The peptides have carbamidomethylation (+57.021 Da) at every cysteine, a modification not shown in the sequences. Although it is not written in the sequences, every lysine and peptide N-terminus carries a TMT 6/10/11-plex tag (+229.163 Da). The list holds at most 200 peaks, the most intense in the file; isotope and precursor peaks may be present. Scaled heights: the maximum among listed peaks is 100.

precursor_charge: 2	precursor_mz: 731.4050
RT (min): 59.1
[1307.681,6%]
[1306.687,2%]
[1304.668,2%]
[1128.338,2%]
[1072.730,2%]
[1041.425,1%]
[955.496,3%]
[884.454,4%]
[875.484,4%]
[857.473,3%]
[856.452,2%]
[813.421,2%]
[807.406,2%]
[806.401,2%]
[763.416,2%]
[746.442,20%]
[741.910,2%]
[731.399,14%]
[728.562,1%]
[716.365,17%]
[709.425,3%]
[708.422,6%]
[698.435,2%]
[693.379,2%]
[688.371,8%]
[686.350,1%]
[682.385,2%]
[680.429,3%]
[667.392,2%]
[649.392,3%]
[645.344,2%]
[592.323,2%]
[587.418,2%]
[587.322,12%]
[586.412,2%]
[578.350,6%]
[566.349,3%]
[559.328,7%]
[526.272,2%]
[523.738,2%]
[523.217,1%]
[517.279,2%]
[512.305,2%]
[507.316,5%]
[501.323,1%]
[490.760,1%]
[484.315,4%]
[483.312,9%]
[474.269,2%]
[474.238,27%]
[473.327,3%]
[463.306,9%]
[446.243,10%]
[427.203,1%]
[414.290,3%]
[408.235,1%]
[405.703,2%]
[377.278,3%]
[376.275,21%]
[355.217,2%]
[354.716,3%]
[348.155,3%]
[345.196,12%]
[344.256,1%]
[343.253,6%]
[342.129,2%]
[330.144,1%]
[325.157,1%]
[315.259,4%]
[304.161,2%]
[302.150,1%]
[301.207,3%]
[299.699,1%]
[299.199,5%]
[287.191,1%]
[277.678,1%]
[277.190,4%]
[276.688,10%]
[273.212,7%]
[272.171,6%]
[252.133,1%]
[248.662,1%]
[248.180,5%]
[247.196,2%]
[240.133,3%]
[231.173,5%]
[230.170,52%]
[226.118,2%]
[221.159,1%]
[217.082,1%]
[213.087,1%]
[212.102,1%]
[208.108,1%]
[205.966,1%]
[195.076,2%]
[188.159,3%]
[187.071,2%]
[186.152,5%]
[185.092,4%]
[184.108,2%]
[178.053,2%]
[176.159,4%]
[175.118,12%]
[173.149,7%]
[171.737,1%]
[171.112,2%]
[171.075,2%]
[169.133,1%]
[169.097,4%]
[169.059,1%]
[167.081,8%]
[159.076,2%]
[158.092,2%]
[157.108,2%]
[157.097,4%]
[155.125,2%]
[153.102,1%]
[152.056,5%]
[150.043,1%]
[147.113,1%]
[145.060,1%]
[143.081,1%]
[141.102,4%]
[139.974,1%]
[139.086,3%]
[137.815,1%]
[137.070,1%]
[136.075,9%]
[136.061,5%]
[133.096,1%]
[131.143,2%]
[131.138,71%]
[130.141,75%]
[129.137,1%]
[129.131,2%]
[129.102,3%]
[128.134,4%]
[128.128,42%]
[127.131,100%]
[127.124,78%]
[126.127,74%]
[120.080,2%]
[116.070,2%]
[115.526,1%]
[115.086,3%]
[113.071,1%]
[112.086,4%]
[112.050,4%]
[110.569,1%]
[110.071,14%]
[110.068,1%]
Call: DEIEPAAMK
How sure: firm
PTMs: only the fixed ones
Calculated monoisotopic mass: 1460.7951 Da
Mass error: +0.3 ppm
Matched intensity: 67%
From protein: Nucleolin (NCL, P19338)
Species: Homo sapiens
Termini: one end was not made by the enzyme
Stretches of unproven order: none
Fragment annotation: 127.131 reporter, 127.124 reporter, 130.141 reporter, 126.127 reporter, 131.138 reporter, 230.170 cleaved tag, 128.128 reporter, 474.238 b2, 376.275 y1, 746.442 y5, 716.365 b4, 731.399 prec(2+), 587.322 b3, 345.196 b1, 446.243 a2, 688.371 a4, 559.328 a3, 578.350 y3, 507.316 y2, 231.173 cleaved tag isotope, 884.454 b6, 875.484 y6, 128.134 reporter, 377.278 y1 isotope, 240.133 PAA internal, 955.496 b7, 857.473 y6-H2O, 649.392 y4, 813.421 b5, 129.131 reporter, 131.143 reporter, 129.137 reporter

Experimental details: Taxonomy: Homo sapiens. Digestion was done with trypsin. For these measurements the instrument was Q Exactive.